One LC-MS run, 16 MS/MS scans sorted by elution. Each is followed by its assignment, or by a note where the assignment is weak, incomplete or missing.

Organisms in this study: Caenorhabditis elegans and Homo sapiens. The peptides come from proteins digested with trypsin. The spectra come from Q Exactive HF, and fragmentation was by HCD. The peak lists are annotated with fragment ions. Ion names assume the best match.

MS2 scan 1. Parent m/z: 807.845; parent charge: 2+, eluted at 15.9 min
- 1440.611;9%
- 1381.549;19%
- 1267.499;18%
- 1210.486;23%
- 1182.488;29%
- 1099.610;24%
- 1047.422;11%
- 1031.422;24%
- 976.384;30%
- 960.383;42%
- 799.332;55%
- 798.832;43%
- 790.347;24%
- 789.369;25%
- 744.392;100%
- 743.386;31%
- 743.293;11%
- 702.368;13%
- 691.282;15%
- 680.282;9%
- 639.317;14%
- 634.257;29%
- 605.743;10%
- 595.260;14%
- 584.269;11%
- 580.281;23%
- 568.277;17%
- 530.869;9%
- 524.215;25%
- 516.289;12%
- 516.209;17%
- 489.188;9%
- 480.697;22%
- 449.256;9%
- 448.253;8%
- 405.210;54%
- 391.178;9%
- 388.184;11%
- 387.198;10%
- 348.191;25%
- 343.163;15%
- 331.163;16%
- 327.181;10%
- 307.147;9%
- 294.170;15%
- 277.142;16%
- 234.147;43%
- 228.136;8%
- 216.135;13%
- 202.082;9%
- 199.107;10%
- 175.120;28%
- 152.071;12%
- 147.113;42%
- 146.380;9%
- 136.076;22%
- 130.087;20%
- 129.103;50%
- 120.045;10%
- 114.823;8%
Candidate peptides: no confident match

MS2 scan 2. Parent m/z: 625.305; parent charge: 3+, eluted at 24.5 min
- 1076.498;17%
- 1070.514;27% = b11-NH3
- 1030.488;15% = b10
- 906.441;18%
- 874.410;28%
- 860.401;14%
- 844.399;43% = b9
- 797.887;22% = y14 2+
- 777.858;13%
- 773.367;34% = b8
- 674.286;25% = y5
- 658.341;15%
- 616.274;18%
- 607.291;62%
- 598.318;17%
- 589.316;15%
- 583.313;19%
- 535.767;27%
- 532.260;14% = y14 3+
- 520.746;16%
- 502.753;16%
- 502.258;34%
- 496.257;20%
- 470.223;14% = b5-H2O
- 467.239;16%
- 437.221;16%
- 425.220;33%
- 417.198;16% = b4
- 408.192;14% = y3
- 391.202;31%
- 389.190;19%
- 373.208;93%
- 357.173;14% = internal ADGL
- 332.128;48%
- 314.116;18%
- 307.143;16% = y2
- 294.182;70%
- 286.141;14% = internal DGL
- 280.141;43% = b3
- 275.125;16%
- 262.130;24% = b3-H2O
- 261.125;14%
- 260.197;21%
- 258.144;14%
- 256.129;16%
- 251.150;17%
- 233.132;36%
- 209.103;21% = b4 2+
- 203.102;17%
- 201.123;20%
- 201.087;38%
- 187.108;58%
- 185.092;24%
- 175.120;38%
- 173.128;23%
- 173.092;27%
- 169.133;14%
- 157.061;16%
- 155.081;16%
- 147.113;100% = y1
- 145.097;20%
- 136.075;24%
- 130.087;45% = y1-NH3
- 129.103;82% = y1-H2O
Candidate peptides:
  AAHHADGLAK(+58.01)GLHETC(+57.02)K, probability 75%

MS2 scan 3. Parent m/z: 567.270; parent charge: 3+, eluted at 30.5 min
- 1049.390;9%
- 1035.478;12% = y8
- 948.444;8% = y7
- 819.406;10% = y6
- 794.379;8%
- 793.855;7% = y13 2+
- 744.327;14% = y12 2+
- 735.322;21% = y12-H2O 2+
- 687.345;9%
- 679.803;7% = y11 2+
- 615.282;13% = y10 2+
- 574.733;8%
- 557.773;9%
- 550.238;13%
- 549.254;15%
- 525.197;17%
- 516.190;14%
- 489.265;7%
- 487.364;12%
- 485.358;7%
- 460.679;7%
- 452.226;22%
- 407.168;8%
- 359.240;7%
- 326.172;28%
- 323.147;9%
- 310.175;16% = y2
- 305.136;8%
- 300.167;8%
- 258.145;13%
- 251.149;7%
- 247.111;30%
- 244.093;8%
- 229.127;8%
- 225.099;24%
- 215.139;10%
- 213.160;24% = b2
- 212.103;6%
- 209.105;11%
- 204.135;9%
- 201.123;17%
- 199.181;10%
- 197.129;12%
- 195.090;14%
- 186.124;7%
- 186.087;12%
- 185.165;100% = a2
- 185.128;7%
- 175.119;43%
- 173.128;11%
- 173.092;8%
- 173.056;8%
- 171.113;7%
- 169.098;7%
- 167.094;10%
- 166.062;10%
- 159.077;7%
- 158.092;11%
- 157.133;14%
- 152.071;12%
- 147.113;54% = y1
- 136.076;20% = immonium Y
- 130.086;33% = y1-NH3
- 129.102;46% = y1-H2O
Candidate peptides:
  LVEEGHSEH(+15.99)DQIYK, probability 70%

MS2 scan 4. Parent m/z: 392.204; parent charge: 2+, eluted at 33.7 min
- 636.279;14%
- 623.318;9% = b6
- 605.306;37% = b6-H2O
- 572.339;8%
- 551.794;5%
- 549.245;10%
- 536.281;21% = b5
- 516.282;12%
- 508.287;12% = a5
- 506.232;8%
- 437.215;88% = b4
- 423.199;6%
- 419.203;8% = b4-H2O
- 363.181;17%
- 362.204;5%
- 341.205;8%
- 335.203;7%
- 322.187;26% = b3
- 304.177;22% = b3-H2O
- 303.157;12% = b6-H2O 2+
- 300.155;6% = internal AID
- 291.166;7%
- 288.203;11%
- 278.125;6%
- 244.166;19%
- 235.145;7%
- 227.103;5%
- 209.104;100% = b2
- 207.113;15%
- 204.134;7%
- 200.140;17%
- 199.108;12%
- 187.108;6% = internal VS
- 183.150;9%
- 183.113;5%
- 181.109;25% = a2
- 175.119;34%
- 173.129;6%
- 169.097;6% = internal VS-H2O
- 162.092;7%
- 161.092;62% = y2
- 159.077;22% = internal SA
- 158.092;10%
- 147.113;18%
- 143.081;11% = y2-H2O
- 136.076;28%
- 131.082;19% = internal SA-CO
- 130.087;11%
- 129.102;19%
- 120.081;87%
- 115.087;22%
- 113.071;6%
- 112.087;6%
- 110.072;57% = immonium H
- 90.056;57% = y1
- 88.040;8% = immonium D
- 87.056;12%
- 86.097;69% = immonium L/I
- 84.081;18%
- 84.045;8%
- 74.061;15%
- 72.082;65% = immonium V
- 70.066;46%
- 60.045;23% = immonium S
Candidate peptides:
  HAIDVSAA, probability 99%
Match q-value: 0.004
Organism: Caenorhabditis elegans

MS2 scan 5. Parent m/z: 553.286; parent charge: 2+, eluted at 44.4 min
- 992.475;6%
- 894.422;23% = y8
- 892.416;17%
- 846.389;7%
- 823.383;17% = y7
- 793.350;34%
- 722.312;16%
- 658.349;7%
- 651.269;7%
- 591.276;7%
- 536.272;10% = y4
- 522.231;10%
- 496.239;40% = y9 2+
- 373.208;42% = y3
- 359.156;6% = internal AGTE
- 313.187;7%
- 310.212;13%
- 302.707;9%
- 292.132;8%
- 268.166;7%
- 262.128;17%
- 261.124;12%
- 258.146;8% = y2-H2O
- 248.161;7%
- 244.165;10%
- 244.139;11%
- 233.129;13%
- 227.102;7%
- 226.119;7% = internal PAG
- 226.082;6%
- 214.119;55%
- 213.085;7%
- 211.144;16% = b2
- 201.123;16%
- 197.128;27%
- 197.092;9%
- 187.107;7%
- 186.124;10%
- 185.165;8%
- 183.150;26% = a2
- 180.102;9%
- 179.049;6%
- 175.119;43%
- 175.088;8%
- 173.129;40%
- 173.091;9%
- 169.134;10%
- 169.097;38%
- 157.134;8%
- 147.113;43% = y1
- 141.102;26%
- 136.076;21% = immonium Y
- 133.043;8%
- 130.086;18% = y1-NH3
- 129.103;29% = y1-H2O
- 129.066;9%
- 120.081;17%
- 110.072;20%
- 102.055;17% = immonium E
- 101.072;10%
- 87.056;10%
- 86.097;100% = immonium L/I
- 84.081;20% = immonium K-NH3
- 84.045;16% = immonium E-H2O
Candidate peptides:
  LPAGTEYPEK with an M+1 precursor, probability 99%
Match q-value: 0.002
Organism: Caenorhabditis elegans

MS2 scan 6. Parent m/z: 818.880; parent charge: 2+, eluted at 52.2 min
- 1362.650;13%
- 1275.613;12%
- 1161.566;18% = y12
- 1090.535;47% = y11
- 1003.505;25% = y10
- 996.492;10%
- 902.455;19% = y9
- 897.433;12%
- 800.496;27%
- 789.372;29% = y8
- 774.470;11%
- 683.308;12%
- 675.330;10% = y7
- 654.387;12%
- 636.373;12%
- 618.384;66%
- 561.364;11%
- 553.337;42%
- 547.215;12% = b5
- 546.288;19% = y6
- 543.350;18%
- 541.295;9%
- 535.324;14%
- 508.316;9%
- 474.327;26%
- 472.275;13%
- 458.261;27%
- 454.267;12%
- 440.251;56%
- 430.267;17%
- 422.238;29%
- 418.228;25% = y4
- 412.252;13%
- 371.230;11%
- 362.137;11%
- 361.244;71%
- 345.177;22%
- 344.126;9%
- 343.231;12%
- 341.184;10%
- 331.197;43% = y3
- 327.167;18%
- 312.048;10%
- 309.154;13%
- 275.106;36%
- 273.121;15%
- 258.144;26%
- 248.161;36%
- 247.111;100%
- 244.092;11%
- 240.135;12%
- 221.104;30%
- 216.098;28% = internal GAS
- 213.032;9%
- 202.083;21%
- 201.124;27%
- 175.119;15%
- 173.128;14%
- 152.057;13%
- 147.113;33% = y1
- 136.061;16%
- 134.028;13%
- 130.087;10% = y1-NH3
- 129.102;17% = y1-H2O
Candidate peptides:
  C(+57.02)LSN(+0.98)ASTINEGASPSK, probability 85%
  C(+57.02)LSNASTINEGASPSK with an M+1 precursor, probability 5%
The extra dalton could be deamidation or an isotope peak.
Organism: Caenorhabditis elegans

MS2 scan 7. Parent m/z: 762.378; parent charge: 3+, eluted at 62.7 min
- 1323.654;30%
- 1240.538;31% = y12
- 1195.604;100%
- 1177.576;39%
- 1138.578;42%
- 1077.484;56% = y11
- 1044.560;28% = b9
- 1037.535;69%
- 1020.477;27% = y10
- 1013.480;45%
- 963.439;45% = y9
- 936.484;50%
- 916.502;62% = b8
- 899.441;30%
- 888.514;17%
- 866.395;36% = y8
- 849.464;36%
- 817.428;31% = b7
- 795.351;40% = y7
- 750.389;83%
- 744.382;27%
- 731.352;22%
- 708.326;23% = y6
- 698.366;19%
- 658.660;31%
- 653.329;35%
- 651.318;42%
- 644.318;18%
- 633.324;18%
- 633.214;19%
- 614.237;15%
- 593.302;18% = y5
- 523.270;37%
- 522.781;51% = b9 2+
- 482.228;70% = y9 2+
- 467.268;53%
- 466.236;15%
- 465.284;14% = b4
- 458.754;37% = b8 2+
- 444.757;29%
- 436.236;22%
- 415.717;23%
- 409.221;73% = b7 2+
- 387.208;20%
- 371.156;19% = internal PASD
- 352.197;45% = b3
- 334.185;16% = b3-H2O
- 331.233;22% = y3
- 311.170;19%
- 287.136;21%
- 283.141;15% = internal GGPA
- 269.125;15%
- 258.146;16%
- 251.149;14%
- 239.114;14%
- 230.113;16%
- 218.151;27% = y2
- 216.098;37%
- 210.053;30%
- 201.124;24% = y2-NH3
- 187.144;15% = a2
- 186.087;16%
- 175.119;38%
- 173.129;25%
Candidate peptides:
  ITHIHTNVQYGGPASDM(+15.99)DIAK with an M+1 precursor, probability 99%
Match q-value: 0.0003
Organism: Caenorhabditis elegans

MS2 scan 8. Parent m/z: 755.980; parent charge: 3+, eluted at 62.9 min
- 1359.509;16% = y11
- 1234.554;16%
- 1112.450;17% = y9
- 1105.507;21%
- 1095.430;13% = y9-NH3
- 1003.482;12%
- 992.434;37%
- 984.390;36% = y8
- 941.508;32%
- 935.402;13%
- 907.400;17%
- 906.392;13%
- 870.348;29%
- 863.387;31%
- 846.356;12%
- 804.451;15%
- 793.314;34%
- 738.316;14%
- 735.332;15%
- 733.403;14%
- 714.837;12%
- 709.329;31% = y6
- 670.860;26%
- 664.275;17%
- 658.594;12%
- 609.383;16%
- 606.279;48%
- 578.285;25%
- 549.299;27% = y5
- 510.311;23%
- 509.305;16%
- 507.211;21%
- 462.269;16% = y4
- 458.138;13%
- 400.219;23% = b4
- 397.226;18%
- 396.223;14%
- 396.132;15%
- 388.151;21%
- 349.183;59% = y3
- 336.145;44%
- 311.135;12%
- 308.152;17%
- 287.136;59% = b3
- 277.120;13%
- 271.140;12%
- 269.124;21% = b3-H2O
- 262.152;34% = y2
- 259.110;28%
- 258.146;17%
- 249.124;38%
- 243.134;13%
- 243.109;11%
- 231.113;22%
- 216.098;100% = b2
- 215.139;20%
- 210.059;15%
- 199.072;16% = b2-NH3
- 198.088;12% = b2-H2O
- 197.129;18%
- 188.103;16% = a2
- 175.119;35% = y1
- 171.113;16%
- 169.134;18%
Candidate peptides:
  NTAIYSQESC(+57.02)QN(+0.98)C(+57.02)C(+57.02)SISSR, probability 99%
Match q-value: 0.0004
Organism: Caenorhabditis elegans

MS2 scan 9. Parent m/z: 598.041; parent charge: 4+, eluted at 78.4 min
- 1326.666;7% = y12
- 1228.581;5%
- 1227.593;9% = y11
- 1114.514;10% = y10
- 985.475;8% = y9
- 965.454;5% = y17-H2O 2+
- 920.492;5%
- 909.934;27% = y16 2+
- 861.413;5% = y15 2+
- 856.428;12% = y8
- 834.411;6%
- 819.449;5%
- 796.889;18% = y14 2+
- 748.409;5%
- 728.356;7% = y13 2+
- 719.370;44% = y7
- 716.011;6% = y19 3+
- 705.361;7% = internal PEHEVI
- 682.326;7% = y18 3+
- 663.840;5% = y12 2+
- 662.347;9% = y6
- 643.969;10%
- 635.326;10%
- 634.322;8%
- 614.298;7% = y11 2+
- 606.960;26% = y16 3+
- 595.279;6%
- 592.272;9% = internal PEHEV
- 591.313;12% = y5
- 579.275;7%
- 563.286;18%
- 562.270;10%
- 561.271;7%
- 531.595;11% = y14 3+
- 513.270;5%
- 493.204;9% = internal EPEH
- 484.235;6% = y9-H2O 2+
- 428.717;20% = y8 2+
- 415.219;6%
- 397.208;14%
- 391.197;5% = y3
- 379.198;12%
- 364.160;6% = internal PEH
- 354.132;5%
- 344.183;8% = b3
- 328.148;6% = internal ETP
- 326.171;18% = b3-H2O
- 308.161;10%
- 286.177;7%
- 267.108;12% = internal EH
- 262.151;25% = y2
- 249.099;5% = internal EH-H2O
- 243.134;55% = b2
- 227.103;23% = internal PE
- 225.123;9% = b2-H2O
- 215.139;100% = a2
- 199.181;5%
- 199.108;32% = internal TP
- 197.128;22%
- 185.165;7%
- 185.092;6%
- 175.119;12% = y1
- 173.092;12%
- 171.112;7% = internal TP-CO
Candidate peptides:
  IETPEPEHEVIEEHGASLESR with an M+1 precursor, probability 99%
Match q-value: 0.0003
Organism: Caenorhabditis elegans

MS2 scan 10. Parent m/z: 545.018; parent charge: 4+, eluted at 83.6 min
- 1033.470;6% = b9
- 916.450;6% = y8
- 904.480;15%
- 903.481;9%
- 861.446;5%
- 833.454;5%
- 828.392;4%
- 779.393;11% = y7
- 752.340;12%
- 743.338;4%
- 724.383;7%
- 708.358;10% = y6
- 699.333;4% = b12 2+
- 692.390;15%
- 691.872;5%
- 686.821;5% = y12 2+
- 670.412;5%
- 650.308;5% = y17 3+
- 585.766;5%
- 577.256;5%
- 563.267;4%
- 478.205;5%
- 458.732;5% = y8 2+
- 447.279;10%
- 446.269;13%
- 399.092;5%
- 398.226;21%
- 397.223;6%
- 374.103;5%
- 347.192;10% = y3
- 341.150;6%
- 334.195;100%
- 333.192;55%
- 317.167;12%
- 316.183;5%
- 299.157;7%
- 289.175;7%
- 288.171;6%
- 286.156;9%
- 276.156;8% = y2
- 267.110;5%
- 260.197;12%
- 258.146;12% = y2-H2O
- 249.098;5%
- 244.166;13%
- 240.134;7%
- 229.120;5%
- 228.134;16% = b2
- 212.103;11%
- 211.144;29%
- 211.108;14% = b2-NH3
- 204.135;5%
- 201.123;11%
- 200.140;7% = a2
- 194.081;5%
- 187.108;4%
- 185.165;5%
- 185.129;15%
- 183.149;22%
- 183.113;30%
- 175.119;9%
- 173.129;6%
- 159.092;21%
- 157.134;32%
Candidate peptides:
  LNPNEHVDNLNHAFDVAEK with an M+1 precursor, probability 99%
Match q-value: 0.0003
Organism: Caenorhabditis elegans

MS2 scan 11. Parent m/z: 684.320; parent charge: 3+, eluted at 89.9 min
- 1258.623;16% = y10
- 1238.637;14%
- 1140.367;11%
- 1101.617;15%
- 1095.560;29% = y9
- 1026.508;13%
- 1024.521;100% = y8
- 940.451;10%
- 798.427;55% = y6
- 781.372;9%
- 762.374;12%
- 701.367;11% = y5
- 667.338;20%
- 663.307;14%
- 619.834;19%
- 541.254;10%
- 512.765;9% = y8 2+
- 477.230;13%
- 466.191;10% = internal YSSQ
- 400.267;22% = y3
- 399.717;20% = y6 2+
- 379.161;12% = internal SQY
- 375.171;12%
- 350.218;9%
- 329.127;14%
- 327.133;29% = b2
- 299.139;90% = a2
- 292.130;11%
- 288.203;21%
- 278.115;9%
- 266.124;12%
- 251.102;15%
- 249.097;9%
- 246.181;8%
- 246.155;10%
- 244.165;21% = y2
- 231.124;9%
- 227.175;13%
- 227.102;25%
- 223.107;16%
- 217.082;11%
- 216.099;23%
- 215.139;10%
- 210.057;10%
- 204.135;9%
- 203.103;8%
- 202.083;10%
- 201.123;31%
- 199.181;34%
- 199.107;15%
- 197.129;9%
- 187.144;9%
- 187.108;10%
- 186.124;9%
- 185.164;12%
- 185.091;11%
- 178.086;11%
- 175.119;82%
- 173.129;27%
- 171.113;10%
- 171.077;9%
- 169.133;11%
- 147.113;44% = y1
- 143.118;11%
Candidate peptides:
  YYYSSQYAPEPWDRPK with an M+1 precursor, probability 99%
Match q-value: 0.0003
Organism: Caenorhabditis elegans

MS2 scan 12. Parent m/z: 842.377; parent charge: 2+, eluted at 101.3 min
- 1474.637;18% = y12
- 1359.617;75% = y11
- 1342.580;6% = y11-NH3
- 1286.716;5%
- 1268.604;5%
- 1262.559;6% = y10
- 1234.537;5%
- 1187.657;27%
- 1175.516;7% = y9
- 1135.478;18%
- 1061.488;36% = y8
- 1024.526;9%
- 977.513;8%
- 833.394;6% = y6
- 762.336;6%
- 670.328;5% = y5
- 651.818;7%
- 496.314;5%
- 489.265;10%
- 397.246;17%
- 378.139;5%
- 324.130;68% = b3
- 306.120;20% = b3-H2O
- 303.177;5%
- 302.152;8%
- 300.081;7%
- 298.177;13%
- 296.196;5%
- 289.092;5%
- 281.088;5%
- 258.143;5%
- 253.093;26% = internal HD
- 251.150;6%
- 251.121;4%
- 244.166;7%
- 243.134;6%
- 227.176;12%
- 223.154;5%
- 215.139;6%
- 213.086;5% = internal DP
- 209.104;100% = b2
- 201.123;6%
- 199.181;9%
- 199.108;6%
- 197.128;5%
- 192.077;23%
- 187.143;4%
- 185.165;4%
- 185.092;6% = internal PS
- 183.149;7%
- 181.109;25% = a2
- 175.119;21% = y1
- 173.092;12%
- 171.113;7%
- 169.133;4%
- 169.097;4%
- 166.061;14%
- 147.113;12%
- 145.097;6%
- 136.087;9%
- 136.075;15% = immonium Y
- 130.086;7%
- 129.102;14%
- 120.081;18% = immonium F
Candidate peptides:
  AHDPSNPMYNFSFR with an M+1 precursor, probability 99%
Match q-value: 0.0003
Organism: Caenorhabditis elegans

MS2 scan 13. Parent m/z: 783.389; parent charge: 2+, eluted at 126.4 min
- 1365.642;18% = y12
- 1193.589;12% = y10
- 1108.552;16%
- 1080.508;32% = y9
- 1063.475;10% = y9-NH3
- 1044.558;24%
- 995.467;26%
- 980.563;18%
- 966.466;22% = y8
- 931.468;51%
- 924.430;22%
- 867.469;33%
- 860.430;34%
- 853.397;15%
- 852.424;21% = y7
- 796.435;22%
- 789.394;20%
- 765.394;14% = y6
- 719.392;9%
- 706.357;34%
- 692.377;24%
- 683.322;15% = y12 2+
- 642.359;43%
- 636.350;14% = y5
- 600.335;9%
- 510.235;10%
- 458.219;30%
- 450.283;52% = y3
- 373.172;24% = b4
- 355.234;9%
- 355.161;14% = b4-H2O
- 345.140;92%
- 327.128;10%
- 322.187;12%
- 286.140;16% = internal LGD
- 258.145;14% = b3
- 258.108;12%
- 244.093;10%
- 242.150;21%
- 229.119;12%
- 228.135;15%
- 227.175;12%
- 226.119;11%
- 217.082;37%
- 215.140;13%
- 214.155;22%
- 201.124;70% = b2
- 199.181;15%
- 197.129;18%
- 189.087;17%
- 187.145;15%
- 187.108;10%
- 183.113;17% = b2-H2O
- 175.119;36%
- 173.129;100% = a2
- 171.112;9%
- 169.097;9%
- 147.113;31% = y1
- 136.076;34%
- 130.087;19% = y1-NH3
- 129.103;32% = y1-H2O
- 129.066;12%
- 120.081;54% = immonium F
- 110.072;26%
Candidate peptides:
  SLGDLNNSEADFRK, probability 90%
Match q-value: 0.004
Organism: Caenorhabditis elegans

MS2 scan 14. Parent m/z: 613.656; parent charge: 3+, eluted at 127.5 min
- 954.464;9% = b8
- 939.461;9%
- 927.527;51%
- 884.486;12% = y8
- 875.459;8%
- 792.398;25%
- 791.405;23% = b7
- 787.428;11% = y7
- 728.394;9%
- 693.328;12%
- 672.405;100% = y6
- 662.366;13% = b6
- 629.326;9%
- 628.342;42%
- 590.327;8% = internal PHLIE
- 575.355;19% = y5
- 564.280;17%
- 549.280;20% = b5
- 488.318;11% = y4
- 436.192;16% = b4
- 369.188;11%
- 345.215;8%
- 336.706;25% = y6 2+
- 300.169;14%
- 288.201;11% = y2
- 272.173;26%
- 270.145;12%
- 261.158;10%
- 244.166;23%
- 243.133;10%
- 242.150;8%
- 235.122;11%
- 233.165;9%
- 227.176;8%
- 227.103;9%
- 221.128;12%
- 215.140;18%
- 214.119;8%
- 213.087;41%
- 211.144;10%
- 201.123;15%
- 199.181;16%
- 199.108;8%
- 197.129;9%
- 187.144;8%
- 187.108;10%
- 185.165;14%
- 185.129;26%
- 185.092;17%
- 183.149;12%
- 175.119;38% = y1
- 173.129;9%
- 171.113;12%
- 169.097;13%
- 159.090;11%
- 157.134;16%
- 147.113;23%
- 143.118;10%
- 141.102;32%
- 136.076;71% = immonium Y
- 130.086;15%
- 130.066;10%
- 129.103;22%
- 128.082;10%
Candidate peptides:
  SNPHLIEYPDPSSILR with an M+1 precursor, probability 99%
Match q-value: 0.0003
Organism: Caenorhabditis elegans

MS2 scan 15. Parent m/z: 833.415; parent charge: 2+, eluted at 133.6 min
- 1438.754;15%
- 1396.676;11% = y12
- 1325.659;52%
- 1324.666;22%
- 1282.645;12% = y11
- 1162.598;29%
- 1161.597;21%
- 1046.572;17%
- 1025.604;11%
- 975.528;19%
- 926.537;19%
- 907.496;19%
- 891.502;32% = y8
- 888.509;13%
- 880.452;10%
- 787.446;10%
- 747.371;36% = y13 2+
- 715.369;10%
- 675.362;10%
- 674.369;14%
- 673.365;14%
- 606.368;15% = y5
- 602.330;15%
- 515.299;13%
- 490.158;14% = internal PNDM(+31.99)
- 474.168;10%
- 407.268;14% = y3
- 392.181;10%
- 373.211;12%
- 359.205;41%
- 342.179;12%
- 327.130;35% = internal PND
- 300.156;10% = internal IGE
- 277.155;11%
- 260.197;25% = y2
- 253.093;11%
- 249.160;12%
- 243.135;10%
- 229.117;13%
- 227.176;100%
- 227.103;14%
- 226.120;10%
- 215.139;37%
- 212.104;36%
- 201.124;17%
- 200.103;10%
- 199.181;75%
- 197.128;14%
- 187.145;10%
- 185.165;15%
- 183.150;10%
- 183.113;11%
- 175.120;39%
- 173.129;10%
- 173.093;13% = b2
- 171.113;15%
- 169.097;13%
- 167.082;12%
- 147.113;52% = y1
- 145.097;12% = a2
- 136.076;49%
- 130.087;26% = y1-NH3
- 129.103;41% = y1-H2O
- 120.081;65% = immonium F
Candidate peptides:
  ATPNDM(+31.99)IGEVAQFIK, probability 90%
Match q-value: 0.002
Organism: Caenorhabditis elegans

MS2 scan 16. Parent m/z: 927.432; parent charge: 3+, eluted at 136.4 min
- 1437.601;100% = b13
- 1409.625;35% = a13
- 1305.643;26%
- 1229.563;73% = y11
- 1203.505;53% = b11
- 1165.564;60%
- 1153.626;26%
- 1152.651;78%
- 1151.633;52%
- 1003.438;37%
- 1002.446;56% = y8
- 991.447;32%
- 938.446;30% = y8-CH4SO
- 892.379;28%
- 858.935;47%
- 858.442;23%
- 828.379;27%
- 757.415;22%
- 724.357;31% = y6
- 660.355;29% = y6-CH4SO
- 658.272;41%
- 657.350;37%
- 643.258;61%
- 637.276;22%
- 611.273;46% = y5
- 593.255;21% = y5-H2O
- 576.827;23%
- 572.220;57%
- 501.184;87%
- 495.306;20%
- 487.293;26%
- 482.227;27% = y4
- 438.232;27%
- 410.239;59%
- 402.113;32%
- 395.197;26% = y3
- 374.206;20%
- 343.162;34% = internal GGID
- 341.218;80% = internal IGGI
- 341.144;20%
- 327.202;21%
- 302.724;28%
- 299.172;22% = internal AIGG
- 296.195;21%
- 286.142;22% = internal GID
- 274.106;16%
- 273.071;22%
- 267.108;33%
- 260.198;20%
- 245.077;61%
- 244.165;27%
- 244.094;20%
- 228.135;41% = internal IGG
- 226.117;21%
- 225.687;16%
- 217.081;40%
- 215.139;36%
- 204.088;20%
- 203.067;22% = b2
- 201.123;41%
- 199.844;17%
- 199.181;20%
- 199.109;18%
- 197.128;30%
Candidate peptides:
  SDEDTVVRGDEYAIGGIDYLESTM(+15.99)K with an M+1 precursor, probability 90%
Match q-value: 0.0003
Organism: Caenorhabditis elegans